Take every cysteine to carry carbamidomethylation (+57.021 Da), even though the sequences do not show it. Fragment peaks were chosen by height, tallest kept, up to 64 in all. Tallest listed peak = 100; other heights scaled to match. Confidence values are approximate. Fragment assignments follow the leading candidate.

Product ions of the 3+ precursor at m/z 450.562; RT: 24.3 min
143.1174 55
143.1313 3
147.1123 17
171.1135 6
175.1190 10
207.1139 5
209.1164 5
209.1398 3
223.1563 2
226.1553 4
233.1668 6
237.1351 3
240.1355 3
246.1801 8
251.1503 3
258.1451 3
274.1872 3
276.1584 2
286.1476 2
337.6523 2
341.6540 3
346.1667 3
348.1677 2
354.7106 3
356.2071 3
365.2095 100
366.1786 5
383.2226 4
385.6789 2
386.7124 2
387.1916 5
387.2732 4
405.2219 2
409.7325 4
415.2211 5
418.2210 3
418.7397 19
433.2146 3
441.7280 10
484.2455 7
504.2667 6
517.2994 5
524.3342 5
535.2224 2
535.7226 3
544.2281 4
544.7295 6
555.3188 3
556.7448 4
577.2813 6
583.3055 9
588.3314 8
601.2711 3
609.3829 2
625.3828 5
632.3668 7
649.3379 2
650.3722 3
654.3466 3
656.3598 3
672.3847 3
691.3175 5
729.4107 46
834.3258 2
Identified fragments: 147.1123: y1; 276.1584: y2; 517.2994: y4; 588.3314: y5; 237.1351: b2; 366.1786: b3; 577.2813: b5; 691.3175: b6; 346.1667: b6 2+; 258.1451: y2-H2O; 387.1916: y3-NH3; 484.2455: y9-NH3 2+; 348.1677: b3-H2O; 337.6523: b6-NH3 2+; 209.1398: a2
First choice: HVEPNNAAIQEK 99%
Modified residues: none; Formula: C57H92N18O20; Monoisotopic mass: 1348.6735 Da; Matched intensity: 16%; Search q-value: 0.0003; Neutral mass: 1348.664 Da; Order not shown by the fragments: H1-V2, P4-N5, I9-Q10
Further peaks fit a co-eluting peptide: AVPKEEVK, charge 2, m/z 450.26; its peaks: 171.1135: b2; 246.1801: y2; 504.2667: y4; 632.3668: y5; 654.3466: b6; 729.4107: y6

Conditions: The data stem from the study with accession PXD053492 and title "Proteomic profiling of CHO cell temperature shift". The specimen is from Cricetulus griseus. Proteolytic enzyme: trypsin. Measured on Orbitrap Eclipse (HCD).